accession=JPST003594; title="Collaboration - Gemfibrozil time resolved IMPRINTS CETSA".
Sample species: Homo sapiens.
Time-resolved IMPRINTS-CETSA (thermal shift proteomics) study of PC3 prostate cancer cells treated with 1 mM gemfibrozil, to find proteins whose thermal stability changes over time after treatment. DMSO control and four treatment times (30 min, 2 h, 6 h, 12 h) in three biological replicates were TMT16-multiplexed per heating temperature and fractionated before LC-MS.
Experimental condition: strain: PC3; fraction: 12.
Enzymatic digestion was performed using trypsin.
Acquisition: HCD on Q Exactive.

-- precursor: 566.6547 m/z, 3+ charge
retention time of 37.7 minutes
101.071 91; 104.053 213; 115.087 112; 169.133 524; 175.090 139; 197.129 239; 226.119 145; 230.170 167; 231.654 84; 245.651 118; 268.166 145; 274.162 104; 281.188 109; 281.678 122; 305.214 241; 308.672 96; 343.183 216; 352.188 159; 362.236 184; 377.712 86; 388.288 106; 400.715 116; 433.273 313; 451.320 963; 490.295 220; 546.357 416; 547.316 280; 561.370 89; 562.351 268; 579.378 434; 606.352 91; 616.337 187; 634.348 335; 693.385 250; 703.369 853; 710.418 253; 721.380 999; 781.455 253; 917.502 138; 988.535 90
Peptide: [TMTpro]-GQGSSPVAMQK[TMTpro]
Confidence in the match: very high
Mods: a TMTpro tag on the N-terminus and a TMTpro tag on K11
Error: -0.3 ppm
Backbone bonds with an ion: 9 of 10
Protein: Vinculin (VCL, P18206)
Species: Homo sapiens
Precursor neutral mass: 1696.942 Da
Interpreted peaks:
ion	m/z
y1	451.320
y2	579.378
y3	710.418
y4	781.455
b1	362.236
b2	490.295
b3	547.316
b4	634.348
b5	721.380
b7	917.502
b8	988.535
y2-H2O	561.370
y2-NH3	562.351
y2-NH3 2+	281.678
b4-H2O	616.337
b5-H2O	703.369
a4	606.352
a5	693.385
internal PV-CO	169.133
internal PV	197.129
internal PVA	268.166
Imm-Q	101.071
Imm-M	104.053
whole tag	305.214